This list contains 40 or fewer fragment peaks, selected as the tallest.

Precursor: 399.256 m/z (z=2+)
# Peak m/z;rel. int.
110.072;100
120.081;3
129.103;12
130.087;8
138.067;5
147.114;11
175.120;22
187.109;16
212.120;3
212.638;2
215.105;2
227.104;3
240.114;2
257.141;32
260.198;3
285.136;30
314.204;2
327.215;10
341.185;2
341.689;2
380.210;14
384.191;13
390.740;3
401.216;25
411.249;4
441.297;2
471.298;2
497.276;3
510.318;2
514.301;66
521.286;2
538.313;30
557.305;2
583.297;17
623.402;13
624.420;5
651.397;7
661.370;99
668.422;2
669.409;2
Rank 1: RGLPNLK
Est. probability: 90%
Mods: none | Chemical formula: C35H64N12O9 | Theoretical neutral mass: 796.4919 Da | Backbone bonds with an ion: 4 of 6 | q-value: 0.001 | Observed mass: 796.497 Da
Fragment assignments:
  147.11 y1
  260.20 y2
  471.30 y4
  327.22 b3
  212.64 b4^2
  538.31 b5
  651.40 b6
  129.10 y1-H2O
  130.09 y1-NH3
  521.29 b5-NH3
  510.32 a5
  623.40 a6
  390.74 prec-NH3^2

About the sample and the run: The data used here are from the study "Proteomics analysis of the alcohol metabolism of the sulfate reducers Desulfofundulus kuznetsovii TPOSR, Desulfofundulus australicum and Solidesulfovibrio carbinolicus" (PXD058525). The proteins had been digested by trypsin. Acquisition details: instrument Orbitrap Exploris 480, fragmentation HCD.